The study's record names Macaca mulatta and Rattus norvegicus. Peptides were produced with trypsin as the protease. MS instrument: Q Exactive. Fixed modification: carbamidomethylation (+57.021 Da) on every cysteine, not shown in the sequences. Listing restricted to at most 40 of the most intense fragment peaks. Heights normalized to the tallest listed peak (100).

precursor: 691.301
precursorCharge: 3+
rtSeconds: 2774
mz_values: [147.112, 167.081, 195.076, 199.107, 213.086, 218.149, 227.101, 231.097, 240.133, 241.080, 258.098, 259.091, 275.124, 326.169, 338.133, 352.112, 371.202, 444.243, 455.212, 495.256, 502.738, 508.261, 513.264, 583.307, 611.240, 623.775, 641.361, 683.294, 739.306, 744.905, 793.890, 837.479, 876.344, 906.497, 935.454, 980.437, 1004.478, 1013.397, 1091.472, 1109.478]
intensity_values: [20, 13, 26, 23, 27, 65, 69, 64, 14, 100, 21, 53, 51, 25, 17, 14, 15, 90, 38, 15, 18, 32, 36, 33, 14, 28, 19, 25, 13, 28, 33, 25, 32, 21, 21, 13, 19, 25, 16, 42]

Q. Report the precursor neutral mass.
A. 2070.881 Da, the result of (m/z minus 1.00728) times 3.

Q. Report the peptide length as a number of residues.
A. The peptide has 17 residues.

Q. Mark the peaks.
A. 147.112: y1 +K, 218.149: y2 +A, 444.243: y4 +PE, 611.240: y5 +S[+79.9663], 935.454: y8 +PVK, 259.091: b2 +EE, 513.264: y5-98, 641.361: y6-98, 837.479: y8-98, 1004.478: y9-98, 502.738: y9-98^2, 793.890: y14-98^2, 241.080: b2-18, 231.097: a2, 199.107: internal EP-28, 227.101: internal EP, 326.169: internal PEV, 455.212: internal EPEV, 583.307: internal PEVEK

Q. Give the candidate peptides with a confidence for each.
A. EEEPEVEKS[+79.9663]PVKS[+79.9663]PEAK
Confidence: 99%